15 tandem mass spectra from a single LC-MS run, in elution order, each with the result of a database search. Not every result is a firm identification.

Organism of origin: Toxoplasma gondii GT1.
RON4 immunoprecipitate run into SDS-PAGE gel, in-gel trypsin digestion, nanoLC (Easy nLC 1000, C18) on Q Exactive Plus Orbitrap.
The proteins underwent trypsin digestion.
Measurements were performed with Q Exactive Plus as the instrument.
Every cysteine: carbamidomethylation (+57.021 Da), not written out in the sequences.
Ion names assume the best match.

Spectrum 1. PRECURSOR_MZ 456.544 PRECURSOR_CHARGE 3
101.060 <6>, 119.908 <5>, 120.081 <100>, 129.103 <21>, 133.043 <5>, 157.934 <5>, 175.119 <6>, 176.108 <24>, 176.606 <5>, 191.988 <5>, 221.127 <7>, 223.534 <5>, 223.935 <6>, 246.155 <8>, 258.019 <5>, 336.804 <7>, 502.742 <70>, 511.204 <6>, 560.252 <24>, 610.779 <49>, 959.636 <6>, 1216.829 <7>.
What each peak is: y1 175.119 | y8 2+ 502.742 | y9 2+ 560.252 | y10 2+ 610.779 | a2 221.127 | Imm-F 120.081
Candidate peptides:
* FTDTRADEQER, probability 90%

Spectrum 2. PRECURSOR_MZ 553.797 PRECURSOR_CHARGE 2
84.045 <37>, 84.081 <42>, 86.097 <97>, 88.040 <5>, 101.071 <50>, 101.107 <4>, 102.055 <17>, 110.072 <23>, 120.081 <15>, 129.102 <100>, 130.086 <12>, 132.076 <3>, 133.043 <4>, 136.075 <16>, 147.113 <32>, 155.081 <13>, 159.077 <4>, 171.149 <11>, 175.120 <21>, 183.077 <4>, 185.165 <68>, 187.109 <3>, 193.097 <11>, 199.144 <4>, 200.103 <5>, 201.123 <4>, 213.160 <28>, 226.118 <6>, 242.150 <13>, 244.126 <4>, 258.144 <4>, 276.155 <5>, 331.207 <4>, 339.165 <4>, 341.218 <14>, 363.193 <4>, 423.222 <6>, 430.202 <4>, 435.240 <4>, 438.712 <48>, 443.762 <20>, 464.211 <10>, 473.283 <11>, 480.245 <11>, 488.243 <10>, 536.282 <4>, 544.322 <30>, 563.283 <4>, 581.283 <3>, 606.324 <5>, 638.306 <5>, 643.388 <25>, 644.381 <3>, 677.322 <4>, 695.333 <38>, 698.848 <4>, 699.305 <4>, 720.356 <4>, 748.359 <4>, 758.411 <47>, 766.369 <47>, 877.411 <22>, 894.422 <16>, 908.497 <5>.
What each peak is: y1 147.113 | y2 276.155 | y3 423.222 | y4 480.245 | y5 581.283 | y6 638.306 | y7 695.333 | y8 766.369 | y9 894.422 | b2 213.160 | b3 341.218 | y1-H2O 129.102 | y1-NH3 130.086 | y2-H2O 258.144 | y5-H2O 563.283 | y7-H2O 677.322 | y7-H2O 2+ 339.165 | y8-H2O 748.359 | y9-NH3 877.411 | y9-H2O 2+ 438.712 | a2 185.165 | int(GT) 159.077 | int(QA) 200.103 | int(LQ) 242.150 | Imm-E-H2O 84.045 | Imm-K-NH3 84.081 | Imm-L/I 86.097 | Imm-Q 101.071 | Imm-K 101.107 | Imm-E 102.055 | Imm-F 120.081
Candidate peptides:
* VLQAGGTGFEK, probability 99%

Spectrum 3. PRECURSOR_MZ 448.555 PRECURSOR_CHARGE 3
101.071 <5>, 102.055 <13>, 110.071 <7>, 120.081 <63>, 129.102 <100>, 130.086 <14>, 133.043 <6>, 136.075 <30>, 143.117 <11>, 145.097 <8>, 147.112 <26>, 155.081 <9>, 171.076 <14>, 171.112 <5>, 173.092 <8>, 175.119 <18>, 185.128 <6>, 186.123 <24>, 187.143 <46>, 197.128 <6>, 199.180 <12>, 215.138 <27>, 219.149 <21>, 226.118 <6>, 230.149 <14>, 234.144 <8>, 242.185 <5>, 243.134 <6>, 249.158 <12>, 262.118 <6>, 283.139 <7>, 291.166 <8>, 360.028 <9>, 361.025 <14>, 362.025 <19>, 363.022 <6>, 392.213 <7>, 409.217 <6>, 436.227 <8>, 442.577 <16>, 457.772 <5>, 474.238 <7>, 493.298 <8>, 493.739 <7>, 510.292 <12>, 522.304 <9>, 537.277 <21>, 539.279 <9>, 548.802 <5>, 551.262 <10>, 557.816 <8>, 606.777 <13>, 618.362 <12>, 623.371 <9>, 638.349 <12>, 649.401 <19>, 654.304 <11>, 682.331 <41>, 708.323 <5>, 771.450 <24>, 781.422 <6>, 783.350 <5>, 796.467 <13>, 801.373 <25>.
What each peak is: y1 147.112 | y2 234.144 | y3 291.166 | y4 392.213 | y5 539.279 | y6 654.304 | y7 801.373 | y10 2+ 551.262 | b2 243.134 | y1-H2O 129.102 | y1-NH3 130.086 | y11-H2O 2+ 606.777 | a2 215.138 | Imm-E 102.055 | Imm-F 120.081
Candidate peptides:
* LEDGKFDFTGSK, probability 99%

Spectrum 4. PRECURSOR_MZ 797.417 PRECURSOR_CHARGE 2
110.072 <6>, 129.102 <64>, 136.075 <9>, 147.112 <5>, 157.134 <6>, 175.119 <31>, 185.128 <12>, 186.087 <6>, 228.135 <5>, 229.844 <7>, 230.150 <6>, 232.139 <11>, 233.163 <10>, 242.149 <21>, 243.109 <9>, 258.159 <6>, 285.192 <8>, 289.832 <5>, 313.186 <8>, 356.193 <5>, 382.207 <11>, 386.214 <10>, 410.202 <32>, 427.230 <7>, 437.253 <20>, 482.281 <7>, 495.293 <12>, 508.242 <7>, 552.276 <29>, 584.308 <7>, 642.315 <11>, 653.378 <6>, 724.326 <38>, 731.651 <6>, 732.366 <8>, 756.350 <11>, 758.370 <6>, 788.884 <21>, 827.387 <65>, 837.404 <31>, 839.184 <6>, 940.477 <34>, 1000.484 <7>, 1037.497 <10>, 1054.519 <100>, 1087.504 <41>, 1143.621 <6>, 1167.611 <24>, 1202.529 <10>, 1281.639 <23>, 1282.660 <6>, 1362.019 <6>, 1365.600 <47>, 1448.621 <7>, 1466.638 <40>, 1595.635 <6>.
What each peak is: y1 175.119 | y2 232.139 | y4 482.281 | y5 642.315 | y6 756.350 | y7 827.387 | y8 940.477 | y9 1054.519 | y10 1167.611 | y10 2+ 584.308 | y11 1281.639 | b2 185.128 | b3 242.149 | b4 313.186 | b5 427.230 | y9-NH3 1037.497 | y14-NH3 2+ 732.366 | b5-NH3 410.202 | a2 157.134 | a4 285.192 | int(AN) 186.087 | int(NI) 228.135 | int(GAN) 243.109 | int(GANI) 356.193 | Imm-H 110.072
Candidate peptides:
* LAGANINIANCHLGR, probability 99%

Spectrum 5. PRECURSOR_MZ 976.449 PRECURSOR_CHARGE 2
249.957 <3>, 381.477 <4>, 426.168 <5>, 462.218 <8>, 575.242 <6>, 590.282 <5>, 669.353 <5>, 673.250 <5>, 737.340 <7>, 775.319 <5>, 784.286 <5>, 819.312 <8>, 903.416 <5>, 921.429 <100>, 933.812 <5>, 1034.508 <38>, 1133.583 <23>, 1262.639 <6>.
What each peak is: y4 462.218 | y5 590.282 | y6 737.340 | y8 921.429 | y9 1034.508 | y10 1133.583 | y11 1262.639 | b8 819.312 | y8-H2O 903.416 | b7-NH3 673.250 | int(PSFQD) 575.242
Candidate peptides:
* TGSSENNEVLPSFQDAEK, probability 90%

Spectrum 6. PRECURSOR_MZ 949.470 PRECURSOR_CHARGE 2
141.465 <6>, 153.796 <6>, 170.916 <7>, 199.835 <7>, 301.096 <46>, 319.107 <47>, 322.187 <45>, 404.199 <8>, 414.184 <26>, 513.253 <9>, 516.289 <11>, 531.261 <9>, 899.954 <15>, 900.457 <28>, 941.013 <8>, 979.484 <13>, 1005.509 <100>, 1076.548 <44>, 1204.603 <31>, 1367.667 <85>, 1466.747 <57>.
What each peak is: y5 516.289 | y9 1005.509 | y10 1076.548 | y11 1204.603 | y12 1367.667 | y13 1466.747 | b3 319.107 | b5 531.261 | b3-H2O 301.096 | b4-H2O 414.184 | b5-H2O 513.253
Candidate peptides:
* CGTIVYQAPQTYGNLGR, probability 90%

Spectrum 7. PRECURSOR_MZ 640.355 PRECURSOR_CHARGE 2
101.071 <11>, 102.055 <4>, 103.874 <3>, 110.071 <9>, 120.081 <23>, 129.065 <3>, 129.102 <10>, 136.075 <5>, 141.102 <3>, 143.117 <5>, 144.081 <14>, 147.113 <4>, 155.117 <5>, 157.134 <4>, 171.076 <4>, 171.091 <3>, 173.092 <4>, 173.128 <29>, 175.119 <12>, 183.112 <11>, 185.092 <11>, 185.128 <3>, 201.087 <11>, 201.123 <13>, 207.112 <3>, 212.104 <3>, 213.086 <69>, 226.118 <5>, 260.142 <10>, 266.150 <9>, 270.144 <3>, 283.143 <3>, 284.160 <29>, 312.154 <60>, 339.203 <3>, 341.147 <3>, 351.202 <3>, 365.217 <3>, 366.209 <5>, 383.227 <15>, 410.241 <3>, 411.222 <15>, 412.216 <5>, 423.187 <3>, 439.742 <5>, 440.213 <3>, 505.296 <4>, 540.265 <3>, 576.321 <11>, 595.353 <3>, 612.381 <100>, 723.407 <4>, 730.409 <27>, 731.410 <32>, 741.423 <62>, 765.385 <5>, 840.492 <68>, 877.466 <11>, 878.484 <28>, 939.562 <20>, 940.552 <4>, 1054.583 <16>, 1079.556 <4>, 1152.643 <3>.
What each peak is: y1 175.119 | y5 612.381 | y6 741.423 | y7 840.492 | y8 939.562 | y9 1054.583 | y10 2+ 576.321 | b2 129.065 | b3 226.118 | b4 341.147 | b5 440.213 | b8 765.385 | y5-NH3 595.353 | y6-H2O 723.407 | a2 101.071 | a5 412.216 | int(PDV) 312.154 | int(PDVV) 411.222 | int(PDVVE) 540.265 | Imm-E 102.055
Candidate peptides:
* GAPDVVEPLLNR, probability 99%

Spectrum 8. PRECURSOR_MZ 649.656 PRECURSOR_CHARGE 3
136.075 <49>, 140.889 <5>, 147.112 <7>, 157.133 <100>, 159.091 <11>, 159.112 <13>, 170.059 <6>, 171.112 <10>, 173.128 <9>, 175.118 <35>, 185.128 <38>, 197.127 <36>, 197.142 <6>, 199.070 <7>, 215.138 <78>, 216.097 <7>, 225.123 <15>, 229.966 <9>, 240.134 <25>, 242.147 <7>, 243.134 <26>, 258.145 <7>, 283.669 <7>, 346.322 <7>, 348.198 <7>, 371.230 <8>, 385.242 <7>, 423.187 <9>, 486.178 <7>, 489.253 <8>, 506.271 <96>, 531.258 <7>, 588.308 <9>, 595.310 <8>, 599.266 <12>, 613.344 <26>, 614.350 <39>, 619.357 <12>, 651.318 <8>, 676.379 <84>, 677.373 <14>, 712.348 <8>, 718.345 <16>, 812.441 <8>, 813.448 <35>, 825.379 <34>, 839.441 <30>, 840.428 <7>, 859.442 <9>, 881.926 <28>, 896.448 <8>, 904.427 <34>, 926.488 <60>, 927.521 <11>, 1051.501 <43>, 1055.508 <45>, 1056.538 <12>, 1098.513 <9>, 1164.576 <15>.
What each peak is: y1 175.118 | y6 718.345 | y7 904.427 | y8 1051.501 | y9 1164.576 | y10 2+ 651.318 | y13 2+ 825.379 | y14 2+ 881.926 | b2 185.128 | a2 157.133 | int(TCSH) 486.178 | Imm-W 159.091
Candidate peptides:
* AILTCSHLFWNNESVR, probability 99%
Further peaks fit a co-eluting peptide: ELESYGLPFSR [z=2] - b2 243.134 | y4 506.271 | y5 619.357 | y6 676.379 | y7 839.441 | y9 1055.508

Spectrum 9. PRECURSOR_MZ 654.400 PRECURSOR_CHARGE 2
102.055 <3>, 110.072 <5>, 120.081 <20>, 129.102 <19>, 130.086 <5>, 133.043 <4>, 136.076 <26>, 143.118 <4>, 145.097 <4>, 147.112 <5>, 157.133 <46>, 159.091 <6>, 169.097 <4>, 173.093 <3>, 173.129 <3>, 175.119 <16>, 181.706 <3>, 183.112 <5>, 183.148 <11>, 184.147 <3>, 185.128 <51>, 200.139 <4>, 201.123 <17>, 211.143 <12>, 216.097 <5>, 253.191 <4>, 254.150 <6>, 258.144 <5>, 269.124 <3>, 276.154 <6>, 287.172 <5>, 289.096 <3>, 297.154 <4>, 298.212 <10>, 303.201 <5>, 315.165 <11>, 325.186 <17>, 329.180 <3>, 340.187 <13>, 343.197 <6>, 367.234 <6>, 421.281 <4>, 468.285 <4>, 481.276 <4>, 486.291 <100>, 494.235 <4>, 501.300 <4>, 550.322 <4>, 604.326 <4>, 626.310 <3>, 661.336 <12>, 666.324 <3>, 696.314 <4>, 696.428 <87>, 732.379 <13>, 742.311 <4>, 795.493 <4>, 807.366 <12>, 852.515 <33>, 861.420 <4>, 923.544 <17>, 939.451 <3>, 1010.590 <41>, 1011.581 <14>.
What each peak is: y1 147.112 | y2 276.154 | y4 486.291 | y6 696.428 | y7 795.493 | y8 852.515 | y10 1010.590 | b2 185.128 | b3 298.212 | y1-H2O 129.102 | y1-NH3 130.086 | y2-H2O 258.144 | y4-H2O 468.285 | b4-H2O 367.234 | a2 157.133 | int(IS-CO) 173.129 | int(IS-H2O) 183.112 | int(PL-CO) 183.148 | int(IS) 201.123 | int(PL) 211.143 | int(SAG) 216.097 | int(GVP) 254.150 | int(SAGV) 315.165 | int(AGVP) 325.186 | int(ISAG) 329.180 | int(PLE) 340.187 | int(PLPL) 421.281 | int(PLPLE) 550.322 | Imm-E 102.055
Candidate peptides:
* ALISAGVPLPLEK, probability 99%

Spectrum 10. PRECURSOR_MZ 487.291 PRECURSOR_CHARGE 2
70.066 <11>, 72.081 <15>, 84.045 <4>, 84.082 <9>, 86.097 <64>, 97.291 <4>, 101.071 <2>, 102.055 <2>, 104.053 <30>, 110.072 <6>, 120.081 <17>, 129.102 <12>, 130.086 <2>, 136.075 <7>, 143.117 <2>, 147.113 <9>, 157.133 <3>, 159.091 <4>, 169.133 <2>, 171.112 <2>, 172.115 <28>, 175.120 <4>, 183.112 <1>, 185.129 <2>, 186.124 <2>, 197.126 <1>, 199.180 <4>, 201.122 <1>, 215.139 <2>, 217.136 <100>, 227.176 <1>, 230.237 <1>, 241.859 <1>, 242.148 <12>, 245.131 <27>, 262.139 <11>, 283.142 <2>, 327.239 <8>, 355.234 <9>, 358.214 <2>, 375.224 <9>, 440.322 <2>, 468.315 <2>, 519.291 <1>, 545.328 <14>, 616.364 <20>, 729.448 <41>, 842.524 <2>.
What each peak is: y1 147.113 | y2 262.139 | y3 375.224 | y5 545.328 | y6 616.364 | y7 729.448 | y8 842.524 | b2 245.131 | b3 358.214 | y1-H2O 129.102 | y1-NH3 130.086 | a2 217.136 | int(GL-CO) 143.117 | int(LA-CO) 157.133 | int(GL) 171.112 | int(LA) 185.129 | int(IL-CO) 199.180 | int(IL) 227.176 | int(LAG) 242.148 | int(ILAG) 355.234 | Imm-K-NH3 84.082 | Imm-L/I 86.097 | Imm-M 104.053
Candidate peptides:
* MILAGLLDK, probability 99%

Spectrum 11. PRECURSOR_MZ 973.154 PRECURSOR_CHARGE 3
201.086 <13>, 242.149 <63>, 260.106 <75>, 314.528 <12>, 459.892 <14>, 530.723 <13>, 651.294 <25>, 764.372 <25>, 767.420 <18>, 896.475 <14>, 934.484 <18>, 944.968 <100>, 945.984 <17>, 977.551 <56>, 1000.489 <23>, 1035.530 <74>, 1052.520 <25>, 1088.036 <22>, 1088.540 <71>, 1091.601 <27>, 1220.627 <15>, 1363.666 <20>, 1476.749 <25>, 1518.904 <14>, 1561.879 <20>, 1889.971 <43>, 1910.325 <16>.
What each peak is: y6 767.420 | y8 977.551 | y9 1091.601 | y10 1220.627 | y16 2+ 944.968 | y18 2+ 1052.520 | y19 2+ 1088.036 | b2 260.106 | y17-NH3 2+ 1000.489 | b25-NH3 2+ 1363.666 | int(AE) 201.086 | int(QL) 242.149
Candidate peptides:
* MQLAEAVASQPDDLDLENPLHNEVLR, probability 90%

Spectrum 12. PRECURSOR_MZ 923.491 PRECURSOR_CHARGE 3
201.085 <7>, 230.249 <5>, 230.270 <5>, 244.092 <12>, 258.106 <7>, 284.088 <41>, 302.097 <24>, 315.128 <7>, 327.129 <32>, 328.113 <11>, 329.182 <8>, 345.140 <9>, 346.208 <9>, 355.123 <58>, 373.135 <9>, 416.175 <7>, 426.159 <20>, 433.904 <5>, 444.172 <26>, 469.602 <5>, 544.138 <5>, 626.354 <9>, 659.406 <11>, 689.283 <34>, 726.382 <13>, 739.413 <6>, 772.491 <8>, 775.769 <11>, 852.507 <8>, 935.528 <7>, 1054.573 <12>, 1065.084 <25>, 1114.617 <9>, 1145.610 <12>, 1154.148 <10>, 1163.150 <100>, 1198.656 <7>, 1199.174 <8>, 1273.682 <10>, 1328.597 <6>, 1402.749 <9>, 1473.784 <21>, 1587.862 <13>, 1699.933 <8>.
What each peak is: y3 346.208 | y6 659.406 | y7 772.491 | y10 1145.610 | y11 1273.682 | y12 1402.749 | y13 1473.784 | y15 1699.933 | y17 2+ 935.528 | y20 2+ 1065.084 | y21 2+ 1114.617 | y22 2+ 1163.150 | y23 2+ 1198.656 | b3 302.097 | b4 373.135 | b5 444.172 | y3-NH3 329.182 | y22-H2O 2+ 1154.148 | b3-H2O 284.088 | b4-H2O 355.123 | b5-H2O 426.159 | a4 345.140 | a5 416.175 | int(AE) 201.085 | int(GDA) 244.092 | int(DAA) 258.106 | int(GDAA) 315.128
Candidate peptides:
* EGDAAPVGTTVALLAEKEEDISLIQAK, probability 99%

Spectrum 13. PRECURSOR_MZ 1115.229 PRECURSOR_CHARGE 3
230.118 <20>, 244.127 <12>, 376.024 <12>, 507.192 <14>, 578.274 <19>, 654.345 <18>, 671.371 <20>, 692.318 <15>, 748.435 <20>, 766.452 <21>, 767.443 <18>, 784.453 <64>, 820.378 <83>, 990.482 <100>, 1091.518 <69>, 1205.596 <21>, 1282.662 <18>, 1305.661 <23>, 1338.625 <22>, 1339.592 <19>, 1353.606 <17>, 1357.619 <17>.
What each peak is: y6 578.274 | y7 692.318 | y9 820.378 | y11 990.482 | y12 1091.518 | y14 1305.661 | b6 671.371 | b7 784.453 | b12 1282.662 | b6-NH3 654.345 | b7-H2O 766.452
Candidate peptides:
* QLSTQLLPNDATPESVCLATLTGLGANSTDAGK, probability 90%

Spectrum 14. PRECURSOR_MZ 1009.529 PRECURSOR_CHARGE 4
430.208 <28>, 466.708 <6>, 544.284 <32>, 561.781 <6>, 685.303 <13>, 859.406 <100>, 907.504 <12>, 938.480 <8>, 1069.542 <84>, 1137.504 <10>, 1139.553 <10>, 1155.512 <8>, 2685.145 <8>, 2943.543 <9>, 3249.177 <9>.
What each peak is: y5 544.284 | y8 859.406 | y8 2+ 430.208 | y10 1069.542 | b8-NH3 907.504
Candidate peptides:
* QLVQENLVKPSSLIYPLFVHDEETSVPIPSMPGQSR, probability 60%

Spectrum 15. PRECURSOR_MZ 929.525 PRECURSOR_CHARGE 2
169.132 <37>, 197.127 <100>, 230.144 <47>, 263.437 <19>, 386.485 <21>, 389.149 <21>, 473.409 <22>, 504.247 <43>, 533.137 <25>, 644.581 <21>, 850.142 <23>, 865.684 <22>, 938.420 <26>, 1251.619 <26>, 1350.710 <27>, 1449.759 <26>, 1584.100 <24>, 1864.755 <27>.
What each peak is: y4 504.247 | y8 938.420 | y11 1251.619 | y12 1350.710 | y13 1449.759
Candidate peptides:
* LVPVVVSLLGETFPEMK, probability 90%